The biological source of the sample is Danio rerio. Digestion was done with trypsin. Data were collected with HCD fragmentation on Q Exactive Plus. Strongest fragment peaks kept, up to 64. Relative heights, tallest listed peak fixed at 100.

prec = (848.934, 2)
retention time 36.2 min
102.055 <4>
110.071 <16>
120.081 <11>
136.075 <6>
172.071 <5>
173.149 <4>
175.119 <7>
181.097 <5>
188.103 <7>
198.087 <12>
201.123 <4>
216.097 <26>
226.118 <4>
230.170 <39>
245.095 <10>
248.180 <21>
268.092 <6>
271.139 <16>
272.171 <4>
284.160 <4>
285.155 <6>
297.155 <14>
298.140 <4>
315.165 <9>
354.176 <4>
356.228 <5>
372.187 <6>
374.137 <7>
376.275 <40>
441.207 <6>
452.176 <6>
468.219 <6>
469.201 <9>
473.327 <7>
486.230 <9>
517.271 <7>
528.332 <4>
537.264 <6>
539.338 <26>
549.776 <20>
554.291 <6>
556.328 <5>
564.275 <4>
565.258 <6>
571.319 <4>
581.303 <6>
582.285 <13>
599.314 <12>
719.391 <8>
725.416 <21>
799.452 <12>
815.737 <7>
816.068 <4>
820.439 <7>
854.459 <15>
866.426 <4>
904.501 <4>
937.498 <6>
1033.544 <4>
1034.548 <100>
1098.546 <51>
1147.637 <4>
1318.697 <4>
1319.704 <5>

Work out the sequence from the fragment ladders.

Precursor m/z 848.934, charge 2+, neutral mass 1695.853 Da.

The y ions, taken from the C-terminus, build up from water plus a proton (19.018):
y1 376.275: +357.257 = K(+229.16)
y2 539.338: +163.063 = Y
y3 725.416: +186.078 = W
y4 854.459: +129.043 = E
y6 1098.546: +244.087 = a gap, perhaps D + E, or M(+15.99) + P
From: last y ion; to: whole peptide (MH+); difference: 598.31 = a gap, not read here

The b series is read from the N-terminus and starts from a proton (1.007):
b2 216.097: +215.090 = a gap, perhaps N + T, or Q + S
b3 315.165: +99.068 = V
b4 372.187: +57.022 = G
b5 486.230: +114.043 = N
b6 599.314: +113.084 = L/I

The steps fix [gap 215.090]VGNL[gap 244.087]EWYK(tmt), where a mass stands for residues that they leave open. L = Leu or Ile.

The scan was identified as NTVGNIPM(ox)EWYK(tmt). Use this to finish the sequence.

- NT: calculated 215.091, observed 215.090
- PM(ox): calculated 244.088, observed 244.087
The peptide's calculated mass is 1695.849 Da.

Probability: 99%
Assignments:
- 1034.548: y6-CH4SO+
- 1098.546: y6+
- 376.275: y1+
- 230.170: whole tag
- 539.338: y2+
- 216.097: b2+
- 725.416: y3+
- 549.776: y6++
- 271.139: int VGN
- 854.459: y4+
- 297.155: b3-H2O+
- 582.285: b6-NH3+
- 599.314: b6+
- 198.087: b2-H2O+
- 245.095: int PM(ox)
- 486.230: b5+
- 315.165: b3+
- 469.201: b5-NH3+
- 188.103: a2+
- 374.137: int PM(ox)E
- 581.303: b6-H2O+
- 937.498: y5-CH4SO+
- 372.187: b4+
- 136.075: Y immonium
- 285.155: int GNI
- 468.219: b5-H2O+
- 172.071: int GN
- 1319.704: y9-CH4SO+ 13C
- 571.319: a6+
- 102.055: E immonium
- 1318.697: y9-CH4SO+
- 1147.637: y7-CH4SO+
- 298.140: b3-NH3+
- 354.176: b4-H2O+
- 201.123: int TV